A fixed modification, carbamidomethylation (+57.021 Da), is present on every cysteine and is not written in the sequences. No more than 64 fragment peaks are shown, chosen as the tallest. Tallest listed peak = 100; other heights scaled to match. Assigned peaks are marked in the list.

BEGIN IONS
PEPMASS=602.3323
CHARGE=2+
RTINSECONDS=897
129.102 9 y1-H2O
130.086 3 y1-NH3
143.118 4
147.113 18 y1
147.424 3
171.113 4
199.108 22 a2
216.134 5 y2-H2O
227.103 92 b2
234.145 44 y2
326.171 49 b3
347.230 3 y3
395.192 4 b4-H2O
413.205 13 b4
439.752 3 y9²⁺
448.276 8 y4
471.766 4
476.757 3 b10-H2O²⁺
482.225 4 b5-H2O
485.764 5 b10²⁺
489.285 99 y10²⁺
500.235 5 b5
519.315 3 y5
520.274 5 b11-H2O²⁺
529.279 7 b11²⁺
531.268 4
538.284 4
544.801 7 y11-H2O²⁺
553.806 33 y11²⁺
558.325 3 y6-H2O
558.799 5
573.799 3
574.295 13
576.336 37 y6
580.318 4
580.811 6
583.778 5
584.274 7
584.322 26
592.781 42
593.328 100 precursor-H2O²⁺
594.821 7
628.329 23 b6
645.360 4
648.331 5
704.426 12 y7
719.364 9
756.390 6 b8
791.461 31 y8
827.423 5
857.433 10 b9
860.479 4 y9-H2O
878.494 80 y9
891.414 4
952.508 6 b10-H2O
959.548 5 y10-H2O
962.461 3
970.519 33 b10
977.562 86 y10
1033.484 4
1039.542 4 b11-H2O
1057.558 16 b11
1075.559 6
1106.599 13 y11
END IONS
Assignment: PEVSSKGATISK
How sure: high, 99%
Other contenders: n/a
Formula: C51H90N14O19 | Monoisotopic mass: 1202.6507 Da | Explained intensity: 84% | Bonds covered: 11 of 11

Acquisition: Recorded for this sample: run type: standard. Precursors were fragmented using HCD. Material: synthetic peptides.